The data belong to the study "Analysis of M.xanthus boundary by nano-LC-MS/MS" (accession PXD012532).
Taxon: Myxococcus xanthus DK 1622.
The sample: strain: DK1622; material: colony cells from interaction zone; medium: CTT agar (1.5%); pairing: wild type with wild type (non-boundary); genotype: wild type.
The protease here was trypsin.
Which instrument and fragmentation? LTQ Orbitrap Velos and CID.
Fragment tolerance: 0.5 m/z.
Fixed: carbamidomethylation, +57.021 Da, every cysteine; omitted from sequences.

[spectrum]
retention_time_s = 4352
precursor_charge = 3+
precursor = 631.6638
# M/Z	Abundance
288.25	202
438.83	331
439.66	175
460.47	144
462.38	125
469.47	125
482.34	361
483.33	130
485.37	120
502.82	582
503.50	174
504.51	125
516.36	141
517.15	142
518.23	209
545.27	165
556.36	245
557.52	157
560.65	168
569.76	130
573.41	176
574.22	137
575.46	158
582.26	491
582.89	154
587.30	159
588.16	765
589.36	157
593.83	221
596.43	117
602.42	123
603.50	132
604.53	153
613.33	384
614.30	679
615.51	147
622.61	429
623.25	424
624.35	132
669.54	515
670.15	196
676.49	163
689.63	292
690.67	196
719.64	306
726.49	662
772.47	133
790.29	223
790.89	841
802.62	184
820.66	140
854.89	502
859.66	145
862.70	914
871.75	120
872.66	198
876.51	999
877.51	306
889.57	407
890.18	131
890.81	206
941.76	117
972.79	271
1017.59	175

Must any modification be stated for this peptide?
No modification to report.

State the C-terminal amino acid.
Lysine, i.e. K.

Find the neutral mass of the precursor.
Result 1891.970 Da; calc: (m/z − 1.00728) × 3.

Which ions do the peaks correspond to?
876.51 is y8, 438.83 is y8++, 502.82 is y9++ +K, 588.16 is y11++ +GL, 669.54 is y12++ +Y, 790.89 is y14++ +EL, 854.89 is y15++ +Q, 890.18 is y16++ +A, 556.36 is b6, 889.57 is b9 +YGL, 1017.59 is b10 +K, 877.51 is y8 isotope

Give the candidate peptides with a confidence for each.
1. GGAQELYGLKPDLTTMAK - 99%

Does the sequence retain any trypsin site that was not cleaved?
None present.

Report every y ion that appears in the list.
y8, y9, y11, y12, y14, y15 and y16.

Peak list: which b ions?
b6, b9 and b10.

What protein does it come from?
Glutamate-1-semialdehyde 2,1-aminomutase (hemL, Q1DFA7), residues 250 to 267.